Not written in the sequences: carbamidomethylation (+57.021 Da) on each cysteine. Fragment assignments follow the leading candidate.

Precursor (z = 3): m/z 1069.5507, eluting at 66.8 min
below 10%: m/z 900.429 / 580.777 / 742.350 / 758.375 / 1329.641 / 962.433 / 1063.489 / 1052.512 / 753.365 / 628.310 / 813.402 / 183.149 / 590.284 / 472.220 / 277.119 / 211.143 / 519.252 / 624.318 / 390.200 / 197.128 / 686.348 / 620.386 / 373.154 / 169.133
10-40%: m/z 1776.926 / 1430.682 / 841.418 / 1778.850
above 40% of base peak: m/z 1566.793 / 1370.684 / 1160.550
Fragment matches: 753.365 = y6 | 900.429 = y7 | 1063.489 = y8 | 1160.550 = y9 | 580.777 = y9^2 | 1370.684 = y11 | 1566.793 = y13 | 1776.926 = y15 | 277.119 = b2 | 390.200 = b3 | 519.252 = b4 | 590.284 = b5 | 758.375 = b7 | 962.433 = b9 | 1430.682 = b14 | 628.310 = y10-H2O^2 | 169.133 = internal VP-CO | 183.149 = internal PI-CO | 197.128 = internal VP | 211.143 = internal PI | 373.154 = internal PAGM(+15.99) | 472.220 = internal PAGM(+15.99)V
Candidate: FELEAPAGM(+15.99)VGVNVPIPVPLPYFSFTGWR, 90%
Mods: oxidation on M9 | Molecular formula: C154H224N34O39S | Share of listed intensity explained: 89% | Backbone bonds with an ion: 13 of 28 | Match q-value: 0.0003 | Observed mass: 3205.630 Da | Stretches of unproven order: F1-E2, P6-A7, G8-M9, V10-V14, P15-I16, P17-V18, P19-L20, S24-R29

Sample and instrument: Species of origin: Polytomella sp. SAG 198.80. The sample: strain: SAG 198.80; material: cells; medium: HBP medium with butyrate (1 gC/L); time: exponential growth phase. The digestion used trypsin. The data come from Q Exactive HF.